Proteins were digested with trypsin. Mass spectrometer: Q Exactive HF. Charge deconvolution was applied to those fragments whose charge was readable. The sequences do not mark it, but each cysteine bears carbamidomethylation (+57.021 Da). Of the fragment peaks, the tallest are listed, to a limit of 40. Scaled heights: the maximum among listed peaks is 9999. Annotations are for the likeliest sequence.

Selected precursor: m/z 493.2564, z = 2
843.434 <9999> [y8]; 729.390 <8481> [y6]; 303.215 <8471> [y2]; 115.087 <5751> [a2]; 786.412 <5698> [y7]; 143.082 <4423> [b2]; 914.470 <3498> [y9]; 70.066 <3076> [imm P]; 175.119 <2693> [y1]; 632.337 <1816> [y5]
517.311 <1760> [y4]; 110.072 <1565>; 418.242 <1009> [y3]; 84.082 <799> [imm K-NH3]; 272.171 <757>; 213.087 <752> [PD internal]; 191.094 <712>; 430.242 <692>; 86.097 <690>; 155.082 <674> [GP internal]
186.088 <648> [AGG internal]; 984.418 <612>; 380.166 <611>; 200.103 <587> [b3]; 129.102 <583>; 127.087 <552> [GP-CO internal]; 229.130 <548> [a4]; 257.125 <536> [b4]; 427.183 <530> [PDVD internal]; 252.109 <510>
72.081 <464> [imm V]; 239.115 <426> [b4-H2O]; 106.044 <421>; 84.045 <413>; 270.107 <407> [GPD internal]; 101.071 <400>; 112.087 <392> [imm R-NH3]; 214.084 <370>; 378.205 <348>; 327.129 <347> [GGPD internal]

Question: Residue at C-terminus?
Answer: R, that is, arginine.

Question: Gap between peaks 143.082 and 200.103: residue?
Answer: The gap comes to 57.021. The residue that fits is glycine (G), residue mass 57.021.

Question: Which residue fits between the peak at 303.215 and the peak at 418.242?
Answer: Subtraction gives 115.027, which matches the residue mass of aspartate (D) (115.027).

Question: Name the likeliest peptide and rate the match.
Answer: AAGGPDVDKR
Confidence: 99%
Alternatives: none

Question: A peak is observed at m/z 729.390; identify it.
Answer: m/z 729.390: y6, the last 6 residues (PDVDKR), charge 1+.